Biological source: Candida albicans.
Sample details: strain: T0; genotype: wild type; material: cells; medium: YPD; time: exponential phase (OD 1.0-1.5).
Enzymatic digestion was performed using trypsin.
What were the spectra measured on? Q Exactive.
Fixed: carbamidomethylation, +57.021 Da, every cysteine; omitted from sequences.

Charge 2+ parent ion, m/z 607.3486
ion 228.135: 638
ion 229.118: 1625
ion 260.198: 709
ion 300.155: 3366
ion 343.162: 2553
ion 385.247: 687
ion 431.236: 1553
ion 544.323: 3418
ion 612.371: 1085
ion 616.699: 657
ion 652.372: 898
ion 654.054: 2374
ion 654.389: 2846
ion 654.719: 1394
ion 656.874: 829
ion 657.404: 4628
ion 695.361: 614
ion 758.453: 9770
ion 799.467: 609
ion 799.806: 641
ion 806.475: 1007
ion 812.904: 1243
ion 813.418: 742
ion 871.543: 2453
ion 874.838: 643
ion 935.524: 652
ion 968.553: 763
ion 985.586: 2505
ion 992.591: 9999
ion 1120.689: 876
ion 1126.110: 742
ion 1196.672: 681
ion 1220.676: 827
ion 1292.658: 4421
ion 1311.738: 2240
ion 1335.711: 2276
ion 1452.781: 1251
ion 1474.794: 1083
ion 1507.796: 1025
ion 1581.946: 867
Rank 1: DLNLTLIQQR (very high, 99%)
Modified residues: none
Molecular formula: C52H92N16O17
Calculated mass: 1212.6826 Da
Mass error: +0.0 ppm
Intensity explained: 39%
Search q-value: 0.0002
Order taken from the database: D1-L2, Q8-R10
Fragment annotation: 229.118 = b_2, 343.162 = b_3, 431.236 = y_3, 544.323 = y_4, 652.372 = b_6-H2O, 657.404 = y_5, 758.453 = y_6, 871.543 = y_7, 968.553 = y_8-NH3, 985.586 = y_8